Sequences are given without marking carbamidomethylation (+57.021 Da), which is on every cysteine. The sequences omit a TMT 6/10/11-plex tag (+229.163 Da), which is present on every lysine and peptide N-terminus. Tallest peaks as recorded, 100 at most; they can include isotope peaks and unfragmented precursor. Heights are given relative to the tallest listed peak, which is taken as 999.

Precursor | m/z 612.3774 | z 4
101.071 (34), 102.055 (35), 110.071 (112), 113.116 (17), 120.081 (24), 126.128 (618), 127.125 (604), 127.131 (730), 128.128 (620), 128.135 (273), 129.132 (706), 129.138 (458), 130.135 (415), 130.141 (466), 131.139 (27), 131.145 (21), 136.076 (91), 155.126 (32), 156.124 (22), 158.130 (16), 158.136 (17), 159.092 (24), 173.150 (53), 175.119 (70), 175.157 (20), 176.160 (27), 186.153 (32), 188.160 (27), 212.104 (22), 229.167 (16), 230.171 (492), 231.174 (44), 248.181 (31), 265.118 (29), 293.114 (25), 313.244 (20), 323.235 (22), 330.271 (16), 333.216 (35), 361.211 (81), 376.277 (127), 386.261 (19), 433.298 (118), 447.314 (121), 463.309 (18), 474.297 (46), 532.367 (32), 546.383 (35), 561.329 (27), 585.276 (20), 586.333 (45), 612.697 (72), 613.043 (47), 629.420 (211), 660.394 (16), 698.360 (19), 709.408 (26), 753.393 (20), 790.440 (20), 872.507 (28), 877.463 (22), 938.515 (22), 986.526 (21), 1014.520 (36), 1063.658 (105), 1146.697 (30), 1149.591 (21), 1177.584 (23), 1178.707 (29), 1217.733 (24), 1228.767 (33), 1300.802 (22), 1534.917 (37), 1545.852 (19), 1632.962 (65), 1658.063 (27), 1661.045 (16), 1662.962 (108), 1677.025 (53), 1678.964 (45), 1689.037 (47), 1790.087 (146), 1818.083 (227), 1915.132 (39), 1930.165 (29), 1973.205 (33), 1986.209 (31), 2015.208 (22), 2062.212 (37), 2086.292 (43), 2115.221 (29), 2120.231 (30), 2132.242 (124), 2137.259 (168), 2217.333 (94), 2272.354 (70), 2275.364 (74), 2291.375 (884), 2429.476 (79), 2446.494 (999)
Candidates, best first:
1. MISVEKAKNEPVGK, very high, 99%
PTMs: only the fixed ones
Formula: C98[13C]16H196N22[15N]4O29S
Calculated mass: 2445.4800 Da
Precursor error: +0.2 ppm
Explained intensity: 69%
Protein's organism: Homo sapiens
Order not fixed by the main ion series: none
Peaks accounted for: 102.055 immonium E, 126.128 tag reporter, 127.125 tag reporter, 127.131 tag reporter, 128.128 tag reporter, 128.135 tag reporter, 129.132 tag reporter, 129.138 tag reporter, 130.135 tag reporter, 130.141 tag reporter, 131.139 tag reporter, 131.145 tag reporter, 230.171 whole tag, 231.174 whole tag iso1, 333.216 a1, 361.211 b1, 376.277 y1, 433.298 y2, 474.297 b2, 532.367 y3, 561.329 b3, 629.420 y4, 660.394 b4, 872.507 y6, 1146.697 b6, 1217.733 b7, 1300.802 y8, 1658.063 y9, 1661.045 a9, 1689.037 b9, 1790.087 a10, 1818.083 b10, 1915.132 b11, 1973.205 y12, 2086.292 y13, 2446.494 p

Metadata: organism=Homo sapiens. The sample: strain: iPSC line with NKX2-1 GFP and SFTPC tdTomato reporters; material: iPSC-derived alveolar epithelial type 2 cells; genotype: doxycycline-inducible KRAS G12D in AAVS1; extract: whole proteome; tmt mix: doxycycline vs vehicle. Digestion enzyme: trypsin. The experiment used Q Exactive HF-X as its mass spectrometer. Charge deconvolution was applied to those fragments whose charge was readable.